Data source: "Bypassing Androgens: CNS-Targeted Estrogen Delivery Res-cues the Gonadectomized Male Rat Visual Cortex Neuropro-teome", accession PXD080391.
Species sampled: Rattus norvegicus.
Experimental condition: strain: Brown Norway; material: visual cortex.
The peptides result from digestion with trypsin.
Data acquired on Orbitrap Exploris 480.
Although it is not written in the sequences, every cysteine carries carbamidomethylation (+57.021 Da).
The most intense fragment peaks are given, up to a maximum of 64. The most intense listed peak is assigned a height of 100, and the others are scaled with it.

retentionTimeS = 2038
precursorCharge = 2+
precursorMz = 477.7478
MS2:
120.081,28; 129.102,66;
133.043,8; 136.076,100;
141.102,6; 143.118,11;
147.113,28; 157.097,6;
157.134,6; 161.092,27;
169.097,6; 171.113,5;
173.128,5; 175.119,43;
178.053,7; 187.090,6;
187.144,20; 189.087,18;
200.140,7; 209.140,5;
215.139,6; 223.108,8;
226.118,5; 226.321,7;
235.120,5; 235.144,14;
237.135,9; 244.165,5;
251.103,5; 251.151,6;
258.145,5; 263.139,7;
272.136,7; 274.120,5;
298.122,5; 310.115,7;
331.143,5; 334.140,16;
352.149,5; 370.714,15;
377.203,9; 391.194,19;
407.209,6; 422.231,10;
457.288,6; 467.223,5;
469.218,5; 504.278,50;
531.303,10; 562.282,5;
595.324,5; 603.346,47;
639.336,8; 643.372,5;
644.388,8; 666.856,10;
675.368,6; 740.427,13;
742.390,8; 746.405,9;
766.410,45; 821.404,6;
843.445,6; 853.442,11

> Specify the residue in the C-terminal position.
Arginine (R).

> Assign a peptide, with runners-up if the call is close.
{"TSYVLSER": "99%"}

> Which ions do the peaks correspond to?
mz,ion
175.119,y1 +R
391.194,y3 +SE
504.278,y4 +L
603.346,y5 +V
766.410,y6 +Y
853.442,y7 +S
189.087,b2 +TS
352.149,b3 +Y
334.140,b3-H2O
161.092,a2
223.108,internal SY-CO
235.144,internal YV-CO
251.103,internal SY
263.139,internal YV
136.076,imm(Y)

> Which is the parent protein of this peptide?
Alpha-mannosidase 2C1 (Man2c1, P21139), residues 125 to 132.

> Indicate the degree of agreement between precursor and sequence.
Error -0.8 ppm vs. calculated m/z 477.7482.

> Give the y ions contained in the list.
y1, y3, y4, y5, y6 and y7.